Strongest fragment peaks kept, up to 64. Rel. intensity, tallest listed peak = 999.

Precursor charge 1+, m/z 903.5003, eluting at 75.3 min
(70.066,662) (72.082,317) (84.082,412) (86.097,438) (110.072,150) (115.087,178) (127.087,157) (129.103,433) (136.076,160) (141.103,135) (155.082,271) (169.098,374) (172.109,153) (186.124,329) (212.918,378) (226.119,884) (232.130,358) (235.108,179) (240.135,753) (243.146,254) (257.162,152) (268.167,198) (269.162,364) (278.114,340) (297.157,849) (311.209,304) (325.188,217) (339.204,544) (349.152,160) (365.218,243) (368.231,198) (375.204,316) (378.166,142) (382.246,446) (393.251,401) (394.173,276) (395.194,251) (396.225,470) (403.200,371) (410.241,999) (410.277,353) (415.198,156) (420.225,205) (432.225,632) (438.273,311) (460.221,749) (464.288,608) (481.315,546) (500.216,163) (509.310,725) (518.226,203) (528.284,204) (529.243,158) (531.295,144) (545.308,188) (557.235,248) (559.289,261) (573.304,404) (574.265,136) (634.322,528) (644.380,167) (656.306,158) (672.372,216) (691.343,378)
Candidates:
* VLGPAAYNV 0.99
Modifications: none | Share of listed intensity explained: 25% | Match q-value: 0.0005 | Organism: Homo sapiens | Residues the ladder does not order: V1-L2, P4-A5, N8-V9
Ion assignments:
70.066 → immonium P
72.082 → immonium V
86.097 → immonium L/I
136.076 → immonium Y
232.130 → y2
395.194 → y3
410.277 → a5
438.273 → b5
481.315 → a6
509.310 → b6
634.322 → y6
644.380 → a7
672.372 → b7
691.343 → y7

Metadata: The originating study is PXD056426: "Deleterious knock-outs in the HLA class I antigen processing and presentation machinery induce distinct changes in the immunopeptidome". Taxonomy: Homo sapiens. The experiment did not involve protease digestion of the sample. Fragment spectra were generated by HCD and measured on Q Exactive HF.